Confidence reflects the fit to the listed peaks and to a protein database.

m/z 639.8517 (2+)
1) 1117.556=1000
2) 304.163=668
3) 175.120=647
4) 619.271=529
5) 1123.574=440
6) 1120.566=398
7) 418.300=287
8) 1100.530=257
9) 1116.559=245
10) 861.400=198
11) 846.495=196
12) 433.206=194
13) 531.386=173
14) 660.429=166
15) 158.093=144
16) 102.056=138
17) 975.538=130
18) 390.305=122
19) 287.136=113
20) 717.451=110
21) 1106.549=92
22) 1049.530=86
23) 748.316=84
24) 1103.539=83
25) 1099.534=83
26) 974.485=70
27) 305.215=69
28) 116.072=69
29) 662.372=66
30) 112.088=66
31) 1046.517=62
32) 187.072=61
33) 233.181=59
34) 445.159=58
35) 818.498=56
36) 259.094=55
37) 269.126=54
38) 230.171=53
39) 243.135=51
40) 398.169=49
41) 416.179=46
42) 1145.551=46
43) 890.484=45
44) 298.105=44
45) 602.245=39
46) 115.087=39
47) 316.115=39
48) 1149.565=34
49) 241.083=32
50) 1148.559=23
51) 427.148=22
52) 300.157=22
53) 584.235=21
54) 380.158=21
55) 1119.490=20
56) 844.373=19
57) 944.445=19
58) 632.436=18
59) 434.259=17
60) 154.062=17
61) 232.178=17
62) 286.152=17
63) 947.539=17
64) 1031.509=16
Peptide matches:
* [TMTpro]-LLEGEEER	secure
Modified residues: a TMTpro tag on the N-terminus | Chemical formula: C48[13C]7H92N12[15N]2O20 | Precursor mass error: +7.9 ppm | Explained intensity: 57% | Cleavages seen: 7 of 7 | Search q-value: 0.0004
Fragment annotation: y1+ = 175.120, y2+ = 304.163, y3+ = 433.206, y5+ = 619.271, y6+ = 748.316, y7+ = 861.400, b1+ = 418.300, b2+ = 531.386, b3+ = 660.429, b4+ = 717.451, b5+ = 846.495, b6+ = 975.538, y1-NH3+ = 158.093, y2-H2O+ = 286.152, y2-NH3+ = 287.136, y3-NH3+ = 416.179, y5-NH3+ = 602.245, y7-NH3+ = 844.373, a1+ = 390.305, a3+ = 632.436, a5+ = 818.498, a6+ = 947.539, int. EG = 187.072, int. EE-H2O = 241.083, int. LE = 243.135, int. EE = 259.094, int. EGE-H2O = 298.105, int. LEG = 300.157, int. EGE = 316.115, int. EGEE = 445.159, imm(E) = 102.056, imm(R-NH3) = 112.088, cleaved tag = 305.215

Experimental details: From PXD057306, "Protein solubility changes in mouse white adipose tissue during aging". The sample material stems from Mus musculus. The study examines how protein solubility (the insoluble proteome) changes in mouse white adipose tissue with aging. Soluble and insoluble tissue fractions were labeled with 18-plex TMT, pooled into one mix, and analyzed as a series of basic pH reverse phase fractions. Recorded for this sample: run type: fraction series; material: white adipose tissue; fraction: basic pH reverse phase fraction 12. Proteins were subjected to digestion with trypsin. MS2 spectra: HCD, acquired on Q Exactive HF.